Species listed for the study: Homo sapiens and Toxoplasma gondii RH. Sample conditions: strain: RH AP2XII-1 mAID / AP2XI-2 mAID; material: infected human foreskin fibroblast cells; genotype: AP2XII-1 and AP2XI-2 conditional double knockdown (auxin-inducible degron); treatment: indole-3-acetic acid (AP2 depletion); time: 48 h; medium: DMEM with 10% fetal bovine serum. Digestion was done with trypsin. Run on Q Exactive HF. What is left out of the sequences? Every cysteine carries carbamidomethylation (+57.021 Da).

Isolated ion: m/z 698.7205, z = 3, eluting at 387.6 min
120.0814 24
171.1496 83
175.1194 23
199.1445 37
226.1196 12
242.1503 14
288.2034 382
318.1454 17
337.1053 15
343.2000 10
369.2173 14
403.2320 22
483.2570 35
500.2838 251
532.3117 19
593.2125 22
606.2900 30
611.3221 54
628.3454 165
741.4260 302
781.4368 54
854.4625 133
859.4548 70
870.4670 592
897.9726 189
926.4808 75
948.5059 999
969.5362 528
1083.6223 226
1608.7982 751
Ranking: {"VVTSFLETLLVELQPDLR, carrying a sodium ion in place of a proton (+21.982 Da) at an undetermined site": 0.90}
Marked peaks: 948.5059 is y16++ | 870.4670 is y7 | 969.5362 is y8 | 288.2034 is y2 | 741.4260 is y6 | 500.2838 is y4 | 628.3454 is y5 | 854.4625 is y14++ | 171.1496 is a2 | 611.3221 is y5-NH3 | 199.1445 is b2 | 483.2570 is y4-NH3 | 120.0814 is imm(F) | 175.1194 is y1 | 403.2320 is y3 | 242.1503 is internal LQ | 369.2173 is b4-H2O | 226.1196 is internal QP